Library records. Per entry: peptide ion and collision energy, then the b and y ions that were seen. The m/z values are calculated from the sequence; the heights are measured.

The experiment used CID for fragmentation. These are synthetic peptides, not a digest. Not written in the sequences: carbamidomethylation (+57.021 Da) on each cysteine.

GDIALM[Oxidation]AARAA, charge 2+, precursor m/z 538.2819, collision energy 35
161.092	40	y2
286.140	30	b3
317.193	250	y3
357.177	60	b4
360.197	20	y7²⁺
388.230	110	y4
395.716	30	y8²⁺
452.258	90	y9²⁺
458.239	999	b9²⁺
459.267	120	y5
470.261	130	b5
493.758	869	b10²⁺
509.771	40	y10²⁺
606.303	180	y6
617.296	80	b6
688.333	80	b7
719.387	120	y7
759.371	230	b8
790.424	80	y8
915.472	310	b9
986.509	20	b10

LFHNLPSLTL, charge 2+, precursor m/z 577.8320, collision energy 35
233.150	170	y2
346.234	10	y3
398.219	20	b3
405.219	10	b7²⁺
447.756	40	y8²⁺
461.761	80	b8²⁺
512.262	999	b4
521.290	20	y9²⁺
530.318	320	y5
625.346	320	b5
643.403	10	y6
722.398	30	b6
809.430	40	b7
894.504	10	y8
922.515	330	b8
1023.562	50	b9

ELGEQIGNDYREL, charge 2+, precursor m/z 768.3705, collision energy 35
243.134	30	b2
417.246	120	y3
429.198	20	b4
554.275	30	y9²⁺
557.257	50	b5
580.309	230	y4
618.796	20	y10²⁺
638.302	80	b11²⁺
647.307	120	y11²⁺
670.341	140	b6
695.336	140	y5
702.823	200	b12²⁺
703.849	50	y12²⁺
727.362	40	b7
809.379	130	y6
841.405	20	b8
866.400	999	y7
956.432	100	b9
979.484	330	y8
1107.543	130	y9
1119.495	40	b10
1236.585	10	y10
1275.596	50	b11
1293.607	70	y11

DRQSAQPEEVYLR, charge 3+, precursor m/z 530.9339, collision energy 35
175.119	20	y1
272.135	10	b2
279.635	30	b5²⁺
288.203	50	y2
343.664	300	b6²⁺
392.191	20	b7²⁺
400.194	20	b3
451.266	100	y3
453.240	999	y7²⁺
456.712	70	b8²⁺
487.226	40	b4
517.269	60	y8²⁺
521.233	160	b9²⁺
550.335	60	y4
558.263	100	b5
570.768	130	b10²⁺
652.299	30	b11²⁺
679.377	90	y5
686.322	430	b6
708.841	50	b12²⁺
808.420	20	y6
905.473	300	y7

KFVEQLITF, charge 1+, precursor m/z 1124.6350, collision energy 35
375.239	20	b3
504.282	40	b4
632.340	80	b5
745.424	310	b6
750.403	10	y6
858.508	999	b7
959.556	589	b8